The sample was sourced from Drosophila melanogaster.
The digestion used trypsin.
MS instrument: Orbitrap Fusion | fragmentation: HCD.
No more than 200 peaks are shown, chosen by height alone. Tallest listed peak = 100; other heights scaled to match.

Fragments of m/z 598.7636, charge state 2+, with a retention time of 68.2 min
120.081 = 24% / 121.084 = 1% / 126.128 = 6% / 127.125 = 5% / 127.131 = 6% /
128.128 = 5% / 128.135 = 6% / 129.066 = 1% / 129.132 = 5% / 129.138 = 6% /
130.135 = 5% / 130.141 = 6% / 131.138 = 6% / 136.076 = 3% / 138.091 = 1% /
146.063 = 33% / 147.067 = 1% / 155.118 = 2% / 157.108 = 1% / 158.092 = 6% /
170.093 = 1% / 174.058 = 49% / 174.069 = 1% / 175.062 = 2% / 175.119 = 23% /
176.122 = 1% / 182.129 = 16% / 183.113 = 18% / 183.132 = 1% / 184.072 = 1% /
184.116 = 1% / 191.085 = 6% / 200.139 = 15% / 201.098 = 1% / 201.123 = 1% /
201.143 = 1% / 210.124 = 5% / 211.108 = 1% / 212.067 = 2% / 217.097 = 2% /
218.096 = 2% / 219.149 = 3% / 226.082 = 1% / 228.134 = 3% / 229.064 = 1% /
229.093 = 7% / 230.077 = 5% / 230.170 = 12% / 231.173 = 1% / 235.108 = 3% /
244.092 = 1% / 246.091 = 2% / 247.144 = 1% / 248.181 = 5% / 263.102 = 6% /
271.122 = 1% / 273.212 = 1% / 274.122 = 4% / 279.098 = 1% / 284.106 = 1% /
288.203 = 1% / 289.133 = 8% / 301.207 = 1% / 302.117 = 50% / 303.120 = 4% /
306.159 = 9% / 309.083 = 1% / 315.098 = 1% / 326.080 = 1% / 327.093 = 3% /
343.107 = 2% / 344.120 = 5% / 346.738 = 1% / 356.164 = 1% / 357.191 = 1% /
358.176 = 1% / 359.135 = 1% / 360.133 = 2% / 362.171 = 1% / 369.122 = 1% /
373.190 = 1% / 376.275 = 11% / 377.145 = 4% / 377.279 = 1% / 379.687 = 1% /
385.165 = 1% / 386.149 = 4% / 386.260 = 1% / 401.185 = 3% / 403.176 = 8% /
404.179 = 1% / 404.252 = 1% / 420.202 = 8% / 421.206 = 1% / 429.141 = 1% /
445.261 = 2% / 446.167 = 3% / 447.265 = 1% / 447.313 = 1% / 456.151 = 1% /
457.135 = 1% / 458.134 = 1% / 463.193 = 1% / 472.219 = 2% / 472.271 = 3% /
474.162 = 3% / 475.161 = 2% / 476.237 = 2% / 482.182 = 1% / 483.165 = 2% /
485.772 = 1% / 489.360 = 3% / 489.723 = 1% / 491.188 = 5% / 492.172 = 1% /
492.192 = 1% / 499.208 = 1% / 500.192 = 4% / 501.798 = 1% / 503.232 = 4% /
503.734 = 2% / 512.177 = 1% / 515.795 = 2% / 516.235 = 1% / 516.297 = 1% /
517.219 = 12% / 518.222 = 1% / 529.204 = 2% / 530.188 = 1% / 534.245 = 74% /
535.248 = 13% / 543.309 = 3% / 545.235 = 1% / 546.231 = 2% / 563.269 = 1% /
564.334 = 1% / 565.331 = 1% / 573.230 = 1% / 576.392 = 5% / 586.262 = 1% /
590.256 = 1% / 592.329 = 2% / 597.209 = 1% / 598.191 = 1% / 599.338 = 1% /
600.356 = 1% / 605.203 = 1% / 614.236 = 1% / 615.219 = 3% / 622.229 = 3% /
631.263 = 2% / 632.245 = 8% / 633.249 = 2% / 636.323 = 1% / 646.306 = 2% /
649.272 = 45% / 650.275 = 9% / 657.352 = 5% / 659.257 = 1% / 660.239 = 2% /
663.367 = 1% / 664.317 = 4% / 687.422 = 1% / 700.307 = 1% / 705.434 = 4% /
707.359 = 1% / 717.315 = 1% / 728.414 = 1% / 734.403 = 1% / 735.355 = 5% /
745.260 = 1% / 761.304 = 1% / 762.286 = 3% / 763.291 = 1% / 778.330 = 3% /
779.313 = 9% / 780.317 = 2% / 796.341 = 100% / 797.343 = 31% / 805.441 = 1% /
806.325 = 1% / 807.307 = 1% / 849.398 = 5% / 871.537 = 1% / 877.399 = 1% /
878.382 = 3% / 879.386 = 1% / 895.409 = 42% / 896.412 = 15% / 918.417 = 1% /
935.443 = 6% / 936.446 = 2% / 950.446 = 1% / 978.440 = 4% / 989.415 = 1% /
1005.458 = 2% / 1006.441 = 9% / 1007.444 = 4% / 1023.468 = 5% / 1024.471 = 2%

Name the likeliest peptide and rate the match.
(+42.01)-MQVFDNNMR - near certain, 99%

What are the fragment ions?
| m/z | ion |
|---|---|
| 120.08 | Imm-F |
| 121.08 | Imm-F isotope |
| 126.13 | reporter ion |
| 127.13 | reporter ion |
| 127.13 | reporter ion |
| 128.13 | reporter ion |
| 128.14 | reporter ion |
| 129.13 | reporter ion |
| 129.14 | reporter ion |
| 130.14 | reporter ion |
| 130.14 | reporter ion |
| 131.14 | reporter ion |
| 146.06 | a1+ |
| 147.07 | a1+ isotope |
| 157.11 | y1-H2O+ |
| 158.09 | y1-NH3+ |
| 174.06 | b1+ |
| 175.06 | b1+ isotope |
| 175.12 | y1+ |
| 176.12 | y1+ isotope |
| 200.14 | int(QV-CO) |
| 201.10 | int(NN-CO) |
| 201.14 | int(QV-CO) isotope |
| 218.10 | int(NM-CO) |
| 219.15 | int(VF-CO) |
| 228.13 | int(QV) |
| 229.09 | int(NN) |
| 230.08 | int(DN) |
| 235.11 | int(FD-CO) |
| 246.09 | int(NM) |
| 247.14 | int(VF) |
| 263.10 | int(FD) |
| 274.12 | a2+ |
| 284.11 | b2-H2O+ |
| 289.13 | y2-NH3+ |
| 302.12 | b2+ |
| 303.12 | b2+ isotope |
| 306.16 | y2+ |
| 344.12 | int(DNN) |
| 360.13 | int(NNM) |
| 362.17 | int(VFD) |
| 373.19 | a3+ |
| 377.15 | int(FDN) |
| 401.19 | b3+ |
| 403.18 | y3-NH3+ |
| 404.18 | y3-NH3+ isotope |
| 420.20 | y3+ |
| 421.21 | y3+ isotope |
| 475.16 | int(DNNM) |
| 491.19 | int(FDNN) |
| 492.19 | int(FDNN) isotope |
| 503.23 | y8-H2O++ |
| 503.73 | y8-H2O++ isotope |
| 516.24 | y4-H2O+ |
| 517.22 | y4-NH3+ |
| 518.22 | y4-NH3+ isotope |
| 534.25 | y4+ |
| 535.25 | y4+ isotope |
| 631.26 | y5-H2O+ |
| 632.25 | y5-NH3+ |
| 633.25 | y5-NH3+ isotope |
| 649.27 | y5+ |
| 650.28 | y5+ isotope |
| 778.33 | y6-H2O+ |
| 779.31 | y6-NH3+ |
| 780.32 | y6-NH3+ isotope |
| 796.34 | y6+ |
| 797.34 | y6+ isotope |
| 877.40 | y7-H2O+ |
| 878.38 | y7-NH3+ |
| 879.39 | y7-NH3+ isotope |
| 895.41 | y7+ |
| 896.41 | y7+ isotope |
| 1005.46 | y8-H2O+ |
| 1006.44 | y8-NH3+ |
| 1007.44 | y8-NH3+ isotope |
| 1023.47 | y8+ |
| 1024.47 | y8+ isotope |